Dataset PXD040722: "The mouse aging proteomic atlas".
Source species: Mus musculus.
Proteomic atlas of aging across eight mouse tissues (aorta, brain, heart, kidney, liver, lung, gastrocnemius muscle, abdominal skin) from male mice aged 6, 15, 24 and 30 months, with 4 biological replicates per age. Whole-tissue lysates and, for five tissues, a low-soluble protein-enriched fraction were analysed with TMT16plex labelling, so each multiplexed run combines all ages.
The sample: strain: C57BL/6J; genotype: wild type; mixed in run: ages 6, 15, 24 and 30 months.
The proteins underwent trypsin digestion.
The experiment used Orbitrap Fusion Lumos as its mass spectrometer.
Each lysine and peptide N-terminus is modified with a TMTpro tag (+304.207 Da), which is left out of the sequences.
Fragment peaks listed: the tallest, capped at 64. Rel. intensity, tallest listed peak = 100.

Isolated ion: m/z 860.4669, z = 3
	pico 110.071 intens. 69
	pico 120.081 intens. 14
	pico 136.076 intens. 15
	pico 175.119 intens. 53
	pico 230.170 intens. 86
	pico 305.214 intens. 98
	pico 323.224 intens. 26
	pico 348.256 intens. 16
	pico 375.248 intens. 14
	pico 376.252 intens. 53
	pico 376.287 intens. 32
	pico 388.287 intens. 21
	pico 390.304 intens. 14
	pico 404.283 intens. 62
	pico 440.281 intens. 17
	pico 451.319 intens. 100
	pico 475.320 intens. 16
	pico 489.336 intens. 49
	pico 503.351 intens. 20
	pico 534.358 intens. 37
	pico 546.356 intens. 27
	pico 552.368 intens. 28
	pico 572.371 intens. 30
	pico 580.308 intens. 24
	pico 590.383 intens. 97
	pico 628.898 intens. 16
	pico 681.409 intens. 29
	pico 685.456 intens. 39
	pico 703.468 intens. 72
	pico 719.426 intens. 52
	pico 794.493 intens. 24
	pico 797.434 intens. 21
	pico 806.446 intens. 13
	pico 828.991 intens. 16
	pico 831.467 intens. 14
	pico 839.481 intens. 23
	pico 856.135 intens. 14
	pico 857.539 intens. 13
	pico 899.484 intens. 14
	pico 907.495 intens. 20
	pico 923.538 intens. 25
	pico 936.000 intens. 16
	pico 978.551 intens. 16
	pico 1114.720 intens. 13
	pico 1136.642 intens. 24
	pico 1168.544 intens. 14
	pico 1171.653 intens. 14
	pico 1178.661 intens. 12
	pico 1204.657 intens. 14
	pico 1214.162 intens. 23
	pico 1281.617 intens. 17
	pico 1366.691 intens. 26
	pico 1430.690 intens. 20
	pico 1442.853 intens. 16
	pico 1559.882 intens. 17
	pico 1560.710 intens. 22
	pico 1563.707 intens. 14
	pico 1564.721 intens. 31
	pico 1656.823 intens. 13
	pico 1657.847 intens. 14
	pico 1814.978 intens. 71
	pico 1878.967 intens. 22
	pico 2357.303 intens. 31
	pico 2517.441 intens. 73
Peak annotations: 451.319 -> y1 +K | 552.368 -> y2 +T | 681.409 -> y3 +E | 794.493 -> y4 +L | 923.538 -> y5 +E | 404.283 -> b1 +V | 503.351 -> b2 +V | 590.383 -> b3 +S | 719.426 -> b4 +E | 1430.690 -> b11 | 534.358 -> y2-H2O | 572.371 -> b3-H2O | 1366.691 -> b11-CH4SO | 376.287 -> a1 | 110.071 -> imm(H) | 305.214 -> tag ion
Candidate: VVSEPAM(+15.99)GHSDLLELETK
Match probability: 0.99
Calculated mass: 2578.3810 Da; Error: -0.8 ppm; Share of listed intensity explained: 38%; Cleavages seen: 10 of 17; Protein: Intraflagellar transport protein 81 homolog (Ift81, O35594); Position in protein: 298-315; Precursor neutral mass: 2578.379 Da; Order not shown by the fragments: P5-D11